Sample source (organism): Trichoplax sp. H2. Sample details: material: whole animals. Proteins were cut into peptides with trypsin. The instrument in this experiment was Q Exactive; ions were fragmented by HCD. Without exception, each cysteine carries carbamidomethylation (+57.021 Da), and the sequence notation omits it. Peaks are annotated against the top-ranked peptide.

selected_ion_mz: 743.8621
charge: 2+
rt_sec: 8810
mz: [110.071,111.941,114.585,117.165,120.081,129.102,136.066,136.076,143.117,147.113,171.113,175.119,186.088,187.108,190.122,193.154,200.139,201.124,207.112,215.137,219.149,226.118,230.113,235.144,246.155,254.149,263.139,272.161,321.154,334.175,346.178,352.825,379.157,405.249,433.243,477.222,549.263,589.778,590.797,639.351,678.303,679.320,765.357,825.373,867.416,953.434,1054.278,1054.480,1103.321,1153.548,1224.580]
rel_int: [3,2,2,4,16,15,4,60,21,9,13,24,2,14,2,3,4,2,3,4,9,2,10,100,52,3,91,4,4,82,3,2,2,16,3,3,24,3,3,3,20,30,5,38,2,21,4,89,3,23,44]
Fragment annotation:
175.119: y1 +R
246.155: y2 +A
549.263: y5 +STD
678.303: y6 +E
825.373: y7 +F
953.434: y8 +Q
477.222: y8++
1054.480: y9 +T
1153.548: y10 +V
1224.580: y11 +A
263.139: b2 +YV
334.175: b3 +A
433.243: b4 +V
235.144: a2
405.249: a4
143.117: internal-VA-CO
171.113: internal-VA
201.124: internal-VT
230.113: internal-TQ
254.149: internal-AVT-H2O
272.161: internal-AVT
120.081: immonium F
136.076: immonium Y
Peptide: YVAVTQFESTDAR
Assignment confidence: 99%
Elemental formula: C65H99N17O23
Calculated mass: 1485.7100 Da
Bonds covered: 9 of 12
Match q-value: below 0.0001
Protein: Aminopeptidase (TRIADDRAFT_22803, B3RRX5)
Order not shown by the fragments: Y1-V2, S9-D11